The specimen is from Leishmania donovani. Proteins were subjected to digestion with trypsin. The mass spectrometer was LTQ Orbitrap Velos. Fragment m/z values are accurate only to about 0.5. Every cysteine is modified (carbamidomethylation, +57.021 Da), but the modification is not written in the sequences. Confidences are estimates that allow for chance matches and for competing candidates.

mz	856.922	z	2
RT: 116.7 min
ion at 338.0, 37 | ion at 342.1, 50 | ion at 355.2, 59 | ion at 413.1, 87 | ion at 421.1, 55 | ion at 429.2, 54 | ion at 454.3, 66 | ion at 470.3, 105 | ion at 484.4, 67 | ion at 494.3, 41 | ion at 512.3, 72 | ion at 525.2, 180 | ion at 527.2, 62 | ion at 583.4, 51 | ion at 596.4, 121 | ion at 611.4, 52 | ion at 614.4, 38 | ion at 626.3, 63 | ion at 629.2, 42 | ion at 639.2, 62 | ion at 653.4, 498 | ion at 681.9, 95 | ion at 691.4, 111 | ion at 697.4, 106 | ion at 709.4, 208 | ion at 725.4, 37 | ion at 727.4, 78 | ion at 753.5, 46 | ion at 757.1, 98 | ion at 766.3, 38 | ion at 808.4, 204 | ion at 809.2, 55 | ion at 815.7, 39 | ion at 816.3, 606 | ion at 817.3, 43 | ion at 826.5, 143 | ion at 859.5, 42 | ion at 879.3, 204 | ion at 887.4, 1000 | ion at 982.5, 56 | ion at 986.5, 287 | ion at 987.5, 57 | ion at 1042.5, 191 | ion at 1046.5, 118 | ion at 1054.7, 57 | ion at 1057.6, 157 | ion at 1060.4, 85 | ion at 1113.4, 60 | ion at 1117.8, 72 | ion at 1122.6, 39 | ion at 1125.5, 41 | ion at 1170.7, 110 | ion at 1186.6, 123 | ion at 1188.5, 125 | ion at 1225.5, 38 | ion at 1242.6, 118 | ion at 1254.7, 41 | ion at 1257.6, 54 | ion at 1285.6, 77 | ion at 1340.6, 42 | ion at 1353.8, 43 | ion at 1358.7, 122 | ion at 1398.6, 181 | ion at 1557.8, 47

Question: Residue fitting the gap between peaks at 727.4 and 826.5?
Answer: A gap of 99.1 fits valine (V), residue mass 99.1.

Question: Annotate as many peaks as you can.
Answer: [(355.2, "y3 +QAH"), (454.3, "y4 +V"), (525.2, "y5 +A"), (596.4, "y6 +A"), (653.4, "y7 +G"), (816.3, "y8 +Y"), (887.4, "y9 +A"), (986.5, "y10 +V"), (1057.6, "y11 +A"), (1186.6, "y12 +E"), (1398.6, "y14 +PD"), (757.1, "y15++ +N"), (527.2, "b5"), (727.4, "b7 +EA"), (826.5, "b8 +V"), (1060.4, "b10 +AY"), (1188.5, "b12 +GA"), (1358.7, "b14 +AV"), (1557.8, "b16 +QA"), (639.2, "b6-NH3"), (709.4, "b7-H2O"), (808.4, "b8-H2O"), (879.3, "b9-H2O"), (1042.5, "b10-H2O"), (1170.7, "b12-H2O"), (1242.6, "b13-NH3"), (1340.6, "b14-H2O"), (809.2, "b8-H2O 13C"), (817.3, "y8 13C"), (987.5, "y10 13C")]

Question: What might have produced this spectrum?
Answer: SINPDEAVAYGAAVQAH, probability 0.99

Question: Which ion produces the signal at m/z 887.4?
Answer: The signal at m/z 887.4 is annotated y9: the last 9 residues (AYGAAVQAH), charge 1+.

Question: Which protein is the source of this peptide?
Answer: Heat shock 70 kDa protein (CGC20_5105, A0A3S7WZX1), residues 363 to 379.

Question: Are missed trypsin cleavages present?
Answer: None were missed.

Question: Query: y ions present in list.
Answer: y3, y4, y5, y6, y7, y8, y9, y10, y11, y12, y14 and y15.